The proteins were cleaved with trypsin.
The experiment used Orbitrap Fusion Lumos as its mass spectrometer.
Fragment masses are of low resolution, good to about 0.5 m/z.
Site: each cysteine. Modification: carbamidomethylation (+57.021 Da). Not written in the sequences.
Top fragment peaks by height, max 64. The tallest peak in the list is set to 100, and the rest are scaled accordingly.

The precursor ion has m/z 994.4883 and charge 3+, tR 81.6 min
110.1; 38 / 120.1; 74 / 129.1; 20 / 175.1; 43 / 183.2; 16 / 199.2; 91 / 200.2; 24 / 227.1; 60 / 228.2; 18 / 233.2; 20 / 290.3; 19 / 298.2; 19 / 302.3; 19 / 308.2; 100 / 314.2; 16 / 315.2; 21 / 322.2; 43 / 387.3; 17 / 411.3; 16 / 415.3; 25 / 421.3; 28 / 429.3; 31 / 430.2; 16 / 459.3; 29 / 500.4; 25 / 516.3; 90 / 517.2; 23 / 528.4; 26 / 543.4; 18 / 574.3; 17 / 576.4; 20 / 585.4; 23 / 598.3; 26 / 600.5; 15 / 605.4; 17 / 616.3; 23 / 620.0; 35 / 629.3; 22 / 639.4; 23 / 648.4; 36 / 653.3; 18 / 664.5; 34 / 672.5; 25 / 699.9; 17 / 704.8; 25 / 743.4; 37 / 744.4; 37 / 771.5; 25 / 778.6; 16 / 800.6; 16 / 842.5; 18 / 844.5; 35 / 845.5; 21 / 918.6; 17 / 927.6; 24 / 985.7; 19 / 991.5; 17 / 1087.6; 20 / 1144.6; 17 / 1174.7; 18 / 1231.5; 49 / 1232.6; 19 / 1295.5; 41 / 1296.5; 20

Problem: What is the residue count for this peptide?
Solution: Peptide length = 26 residues.

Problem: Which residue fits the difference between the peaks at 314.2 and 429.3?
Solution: Observed difference: 115.1. Matching residue: aspartate (D). Residue mass: 115.0.

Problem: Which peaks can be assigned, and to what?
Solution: 175.1 = y1+ +R, 322.2 = y2+ +F, 459.3 = y3+ +H, 516.3 = y4+ +G, 629.3 = y5+ +I, 315.2 = y5++, 743.4 = y6+ +N, 844.5 = y7+ +T, 991.5 = y8+ +M[Oxidation], 576.4 = y9++ +C, 620.0 = y10++ +S, 1295.5 = y11+ +G, 648.4 = y11++, 227.1 = b2+ +LL, 314.2 = b3+ +S, 429.3 = b4+ +D, 528.4 = b5+ +V, 842.5 = b8+ +QGE, 664.5 = b12++, 411.3 = b4-H2O+, 199.2 = a2+, 500.4 = a5+, 639.4 = b6-NH3+ or y11-H2O++, 778.6 = y13++ or b14-H2O++, 110.1 = immonium H, 120.1 = immonium F, 517.2 = y4+ iso1, 845.5 = y7+ iso1, 1296.5 = y11+ iso1

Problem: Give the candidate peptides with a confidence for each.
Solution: LLSDVQGEKIDEVFIGSCM[Oxidation]TNIGHFR
Confidence: 99%

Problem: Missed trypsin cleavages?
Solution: Yes, 1: after K9.

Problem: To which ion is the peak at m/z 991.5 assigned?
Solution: The peak at m/z 991.5 is assigned to y8+, which represents the last 8 residues (MTNIGHFR), charge 1+.

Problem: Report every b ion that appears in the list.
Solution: b2, b3, b4, b5, b8 and b12.